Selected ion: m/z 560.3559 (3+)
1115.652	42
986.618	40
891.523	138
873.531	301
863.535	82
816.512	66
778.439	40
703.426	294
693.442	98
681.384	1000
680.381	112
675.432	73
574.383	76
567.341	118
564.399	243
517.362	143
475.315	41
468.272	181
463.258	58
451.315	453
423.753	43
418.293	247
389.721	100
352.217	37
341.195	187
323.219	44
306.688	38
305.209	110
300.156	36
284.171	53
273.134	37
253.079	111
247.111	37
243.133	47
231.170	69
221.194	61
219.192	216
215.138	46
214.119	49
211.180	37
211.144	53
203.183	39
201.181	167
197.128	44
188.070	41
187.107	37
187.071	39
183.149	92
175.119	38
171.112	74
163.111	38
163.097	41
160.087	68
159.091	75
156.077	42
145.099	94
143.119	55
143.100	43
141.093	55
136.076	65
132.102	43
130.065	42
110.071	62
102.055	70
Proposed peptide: (itraq8)-LVGELGLELK(itraq8) (99%)
Chemical formula: C63[13C]14H135N17[15N]2O21
Precursor mass error: -1.9 ppm
Explained intensity: 36%
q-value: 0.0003
Taxon: Penaeus vannamei
Measured neutral mass: 1678.046 Da
Fragment matches: y1 = 451.315, y2 = 564.399, y3 = 693.442, y5 = 863.535, b1 = 418.293, b2 = 517.362, b3 = 574.383, b4 = 703.426, b5 = 816.512, b6 = 873.531, b7 = 986.618, b8 = 1115.652, y3-18 = 675.432, int(GEL) = 300.156, imm E = 102.055, intact tag = 305.209

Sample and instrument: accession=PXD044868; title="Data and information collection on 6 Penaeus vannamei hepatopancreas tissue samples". Taxonomy: Penaeus vannamei. Conditions of this sample: material: hepatopancreas; treatment: white spot syndrome virus infection; time: 12 h post infection. Protein cleavage by trypsin. The mass spectrometer used for acquisition was Q Exactive HF.